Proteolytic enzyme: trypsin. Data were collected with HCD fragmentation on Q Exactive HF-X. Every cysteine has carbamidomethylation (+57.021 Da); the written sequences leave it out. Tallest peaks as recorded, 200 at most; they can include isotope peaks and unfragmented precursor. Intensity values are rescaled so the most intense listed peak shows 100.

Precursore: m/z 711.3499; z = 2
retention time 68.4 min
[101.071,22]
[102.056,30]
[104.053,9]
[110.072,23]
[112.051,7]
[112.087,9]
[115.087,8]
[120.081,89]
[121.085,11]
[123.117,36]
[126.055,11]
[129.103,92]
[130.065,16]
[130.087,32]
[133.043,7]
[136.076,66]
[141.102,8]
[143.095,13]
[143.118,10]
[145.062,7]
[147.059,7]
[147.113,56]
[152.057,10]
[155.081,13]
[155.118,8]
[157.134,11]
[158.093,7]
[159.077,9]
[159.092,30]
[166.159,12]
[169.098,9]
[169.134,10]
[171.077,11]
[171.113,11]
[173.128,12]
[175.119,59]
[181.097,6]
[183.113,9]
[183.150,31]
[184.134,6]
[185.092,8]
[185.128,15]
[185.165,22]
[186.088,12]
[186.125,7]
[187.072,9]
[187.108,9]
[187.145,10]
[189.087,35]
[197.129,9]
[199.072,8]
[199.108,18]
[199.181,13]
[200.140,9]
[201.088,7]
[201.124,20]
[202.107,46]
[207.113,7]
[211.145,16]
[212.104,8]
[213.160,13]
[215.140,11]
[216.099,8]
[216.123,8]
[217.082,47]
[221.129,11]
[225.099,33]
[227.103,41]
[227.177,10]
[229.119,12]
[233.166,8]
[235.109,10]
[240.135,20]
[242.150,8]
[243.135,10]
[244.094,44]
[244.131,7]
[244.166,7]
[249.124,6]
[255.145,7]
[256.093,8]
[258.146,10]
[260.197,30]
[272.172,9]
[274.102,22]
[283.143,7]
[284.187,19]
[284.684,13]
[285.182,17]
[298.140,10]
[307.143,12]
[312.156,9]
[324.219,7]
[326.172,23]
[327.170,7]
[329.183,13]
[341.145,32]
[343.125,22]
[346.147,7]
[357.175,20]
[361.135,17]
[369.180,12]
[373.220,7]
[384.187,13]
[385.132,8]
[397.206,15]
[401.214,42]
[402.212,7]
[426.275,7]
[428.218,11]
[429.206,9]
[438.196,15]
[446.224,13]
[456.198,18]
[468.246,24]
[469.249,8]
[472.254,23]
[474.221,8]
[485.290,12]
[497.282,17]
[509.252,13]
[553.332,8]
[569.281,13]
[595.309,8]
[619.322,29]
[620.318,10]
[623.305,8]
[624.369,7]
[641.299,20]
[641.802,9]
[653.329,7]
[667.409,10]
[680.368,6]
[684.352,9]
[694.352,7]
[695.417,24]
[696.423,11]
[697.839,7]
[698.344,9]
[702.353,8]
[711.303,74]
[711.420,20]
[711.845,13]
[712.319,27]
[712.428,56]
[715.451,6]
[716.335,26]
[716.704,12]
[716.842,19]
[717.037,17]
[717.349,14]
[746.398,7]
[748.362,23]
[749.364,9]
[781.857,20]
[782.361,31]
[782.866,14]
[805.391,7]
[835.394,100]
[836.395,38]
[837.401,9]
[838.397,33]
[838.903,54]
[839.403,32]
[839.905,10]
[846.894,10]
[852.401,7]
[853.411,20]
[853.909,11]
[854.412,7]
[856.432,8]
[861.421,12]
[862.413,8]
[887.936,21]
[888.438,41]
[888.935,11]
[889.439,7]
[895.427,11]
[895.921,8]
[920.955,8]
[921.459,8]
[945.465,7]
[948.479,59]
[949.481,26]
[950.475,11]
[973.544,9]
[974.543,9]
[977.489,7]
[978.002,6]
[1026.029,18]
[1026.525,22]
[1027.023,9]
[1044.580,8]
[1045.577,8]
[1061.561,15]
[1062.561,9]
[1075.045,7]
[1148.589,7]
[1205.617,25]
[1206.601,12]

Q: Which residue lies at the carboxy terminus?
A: Arginine, written R.

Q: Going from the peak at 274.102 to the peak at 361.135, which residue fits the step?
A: Subtraction gives 87.033, which matches the residue mass of serine (S) (87.032).

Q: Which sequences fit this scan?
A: SEGSLLSEFAPER
Probability: 0.99

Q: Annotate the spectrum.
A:
102.06 immonium E
112.09 immonium R-NH3
120.08 immonium F
121.09 immonium F isotope
158.09 y1-NH3
175.12 y1
189.09 a2
199.07 b2-H2O
217.08 b2
240.14 internal GSL-H2O
256.09 b3-H2O
258.15 internal GSL
274.10 b3
298.14 internal APE
343.13 b4-H2O
361.14 b4
384.19 y3-NH3
401.21 y3
446.22 a5
472.25 y4
474.22 b5
619.32 y5
748.36 y6
749.36 y6 isotope
835.39 y7
836.40 y7 isotope
837.40 y7 2nd isotope
948.48 y8
949.48 y8 isotope
1061.56 y9
1062.56 y9 isotope
1148.59 y10
1205.62 y11

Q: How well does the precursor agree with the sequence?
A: Since the calculated m/z is 711.3490, the error works out to +1.3 ppm.

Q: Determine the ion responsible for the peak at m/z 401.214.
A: m/z 401.214 is identified as y3, representing the last 3 residues (PER), charge 1+.